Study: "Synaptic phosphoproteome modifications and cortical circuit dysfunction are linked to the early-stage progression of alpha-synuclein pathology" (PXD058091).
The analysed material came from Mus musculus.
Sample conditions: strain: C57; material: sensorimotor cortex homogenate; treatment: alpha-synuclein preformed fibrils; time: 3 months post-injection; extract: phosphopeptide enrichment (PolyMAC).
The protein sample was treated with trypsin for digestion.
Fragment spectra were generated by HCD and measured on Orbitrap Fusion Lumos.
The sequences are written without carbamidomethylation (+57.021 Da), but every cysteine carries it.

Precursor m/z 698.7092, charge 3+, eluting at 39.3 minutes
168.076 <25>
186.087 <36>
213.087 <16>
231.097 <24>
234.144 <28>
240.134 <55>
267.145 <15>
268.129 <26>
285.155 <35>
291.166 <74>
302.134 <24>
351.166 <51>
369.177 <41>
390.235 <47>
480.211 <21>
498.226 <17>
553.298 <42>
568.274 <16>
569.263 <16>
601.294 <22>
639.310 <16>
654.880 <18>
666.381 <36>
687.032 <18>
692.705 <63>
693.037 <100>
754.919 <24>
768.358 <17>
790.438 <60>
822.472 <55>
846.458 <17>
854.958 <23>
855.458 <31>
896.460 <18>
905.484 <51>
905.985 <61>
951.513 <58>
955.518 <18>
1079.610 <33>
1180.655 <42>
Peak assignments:
234.144: y2
291.166: y3
390.235: y4
553.298: y5
666.381: y6
822.472: y8
951.513: y9
1079.610: y10
1180.655: y11
654.880: y12++
754.919: y14++
790.438: y15++
854.958: y16++
905.484: y17++
186.087: b2
285.155: b3
168.076: b2-H2O
267.145: b3-H2O
268.129: b3-NH3
369.177: b4-NH3
568.274: b6-H2O
639.310: b7-H2O
768.358: b8-H2O
692.705: precursor-H2O+++
693.037: precursor-NH3+++
213.087: int TE-H2O
231.097: int TE
302.134: int TEA
855.458: y16++ iso1
905.985: y17++ iso1
Proposed peptide: QGVTEAAEKTKEGVLYVGSK
Probability correct: 99%
Calculated monoisotopic mass: 2093.1004 Da | Error: +2.5 ppm | Matched intensity: 82% | Cleavages seen: 15 of 19 | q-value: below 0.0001 | Taxon: Mus musculus